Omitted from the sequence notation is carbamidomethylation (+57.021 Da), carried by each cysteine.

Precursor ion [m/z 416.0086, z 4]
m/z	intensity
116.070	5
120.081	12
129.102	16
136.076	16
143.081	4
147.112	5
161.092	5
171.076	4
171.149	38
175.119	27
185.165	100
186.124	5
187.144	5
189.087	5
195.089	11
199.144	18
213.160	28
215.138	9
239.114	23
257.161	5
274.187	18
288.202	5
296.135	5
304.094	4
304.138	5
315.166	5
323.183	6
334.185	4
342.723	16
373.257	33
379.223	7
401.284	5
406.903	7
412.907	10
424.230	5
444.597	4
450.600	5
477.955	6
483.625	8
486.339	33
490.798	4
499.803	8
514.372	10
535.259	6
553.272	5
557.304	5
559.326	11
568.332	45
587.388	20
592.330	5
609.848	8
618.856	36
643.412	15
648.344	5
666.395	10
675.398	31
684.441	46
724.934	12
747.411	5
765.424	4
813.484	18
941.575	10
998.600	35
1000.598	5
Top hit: IVVITHGKEPTLVVR
Match confidence: 99%
Mods: none
Elemental formula: C76H133N21O20
Calculated monoisotopic mass: 1660.0036 Da
Precursor mass error: +1.0 ppm
Matched intensity: 80%
Cleavages seen: 13 of 14
Fragment assignments:
* 175.119 = y1
* 274.187 = y2
* 373.257 = y3
* 486.339 = y4
* 587.388 = y5
* 684.441 = y6
* 342.723 = y6++
* 813.484 = y7
* 941.575 = y8
* 998.600 = y9
* 499.803 = y9++
* 568.332 = y10++
* 379.223 = y10+++
* 618.856 = y11++
* 412.907 = y11+++
* 675.398 = y12++
* 450.600 = y12+++
* 724.934 = y13++
* 483.625 = y13+++
* 213.160 = b2
* 257.161 = y2-NH3
* 490.798 = y9-H2O++
* 559.326 = y10-H2O++
* 609.848 = y11-H2O++
* 666.395 = y12-H2O++
* 185.165 = a2
* 171.149 = int VV-CO
* 186.124 = int GK
* 187.144 = int IT-CO
* 195.089 = int HG
* 199.144 = int VV
* 215.138 = int IT
* 239.114 = int TH
* 296.135 = int THG
* 315.166 = int GKE
* 323.183 = int HGK
* 424.230 = int THGK

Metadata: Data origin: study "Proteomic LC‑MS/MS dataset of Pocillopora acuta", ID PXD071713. Material from Pocillopora acuta was analysed. Sample details: material: whole larvae (pool of 10); time: stage 4 settler. The protein sample was treated with trypsin for digestion. Mass spectrometer: Q Exactive HF. Fragmentation method: HCD.